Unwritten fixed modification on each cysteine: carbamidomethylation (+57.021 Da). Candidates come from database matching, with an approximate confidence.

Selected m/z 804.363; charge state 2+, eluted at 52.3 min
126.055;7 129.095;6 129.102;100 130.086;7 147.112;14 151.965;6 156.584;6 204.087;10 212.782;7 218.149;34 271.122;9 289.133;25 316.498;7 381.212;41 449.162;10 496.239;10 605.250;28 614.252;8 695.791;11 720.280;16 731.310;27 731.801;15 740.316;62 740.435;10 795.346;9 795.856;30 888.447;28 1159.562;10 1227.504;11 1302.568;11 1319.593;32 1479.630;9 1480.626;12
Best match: KCCGVDTYKDYAK
Estimated probability: 99%
Theoretical neutral mass: 1606.7120 Da; Share of listed intensity explained: 88%; Bonds covered: 9 of 12; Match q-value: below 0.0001; Order not shown by the fragments: G4-V5, T7-K9
Peak assignments:
129.102 → y1-18
130.086 → y1-17
147.112 → y1
218.149 → y2
271.122 → b2-18
289.133 → b2
381.212 → y3
449.162 → b3
496.239 → y4
605.250 → b5
695.791 → b11^2
720.280 → b6
731.310 → b12^2
731.801 → y12-17^2
740.316 → y12^2
795.856 → prec-17^2
888.447 → y7
1159.562 → y10
1227.504 → b10
1302.568 → y11-17
1319.593 → y11
1479.630 → y12
1480.626 → y12+i

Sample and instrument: This sample is of Trichoplax sp. H2 origin. The sample: material: whole animals. Protease for the digest: trypsin. Precursors were fragmented using HCD; instrument: Q Exactive.